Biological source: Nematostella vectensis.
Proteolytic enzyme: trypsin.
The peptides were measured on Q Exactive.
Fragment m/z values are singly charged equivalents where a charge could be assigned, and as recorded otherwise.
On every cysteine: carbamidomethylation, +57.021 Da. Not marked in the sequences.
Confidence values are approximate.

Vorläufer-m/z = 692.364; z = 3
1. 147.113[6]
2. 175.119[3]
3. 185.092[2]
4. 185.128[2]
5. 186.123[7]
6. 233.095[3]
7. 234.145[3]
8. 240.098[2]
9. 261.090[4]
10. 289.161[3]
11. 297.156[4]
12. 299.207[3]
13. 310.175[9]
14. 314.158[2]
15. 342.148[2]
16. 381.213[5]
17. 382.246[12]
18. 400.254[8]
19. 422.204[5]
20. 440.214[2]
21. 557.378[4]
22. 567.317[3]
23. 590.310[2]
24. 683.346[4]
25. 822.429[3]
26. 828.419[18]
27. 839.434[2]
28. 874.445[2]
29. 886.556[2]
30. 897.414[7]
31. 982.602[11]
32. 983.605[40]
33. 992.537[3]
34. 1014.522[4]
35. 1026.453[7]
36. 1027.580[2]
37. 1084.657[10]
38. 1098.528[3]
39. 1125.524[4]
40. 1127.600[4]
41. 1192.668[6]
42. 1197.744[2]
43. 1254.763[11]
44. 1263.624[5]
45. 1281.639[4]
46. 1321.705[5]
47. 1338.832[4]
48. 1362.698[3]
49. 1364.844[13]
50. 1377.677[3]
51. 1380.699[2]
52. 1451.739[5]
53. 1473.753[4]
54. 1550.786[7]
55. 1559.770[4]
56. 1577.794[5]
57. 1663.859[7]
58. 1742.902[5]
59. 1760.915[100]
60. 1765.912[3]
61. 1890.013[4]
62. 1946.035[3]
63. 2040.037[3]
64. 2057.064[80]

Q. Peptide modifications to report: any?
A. No, none to report.

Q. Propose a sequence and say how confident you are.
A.
1. EGKPLNDEERNLLSVAYK (confidence 0.99)

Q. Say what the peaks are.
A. 1760.915: y15 | 310.175: y2 | 1550.786: y13 | 1663.859: y14 | 1192.668: y10 | 147.113: y1 | 1577.794: b14-H2O | 1321.705: y11 | 1742.902: y15-H2O | 381.213: y3 | 297.156: b3-H2O | 567.317: y5 | 1765.912: b16 | 1377.677: b12-H2O | 1946.035: y17 | 839.434: b15-NH3^2+ | 874.445: b16-H2O^2+ | 440.214: internal-PLND

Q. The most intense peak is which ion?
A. m/z 1760.915 is labelled y15, which refers to the last 15 residues (PLNDEERNLLSVAYK), charge 1+.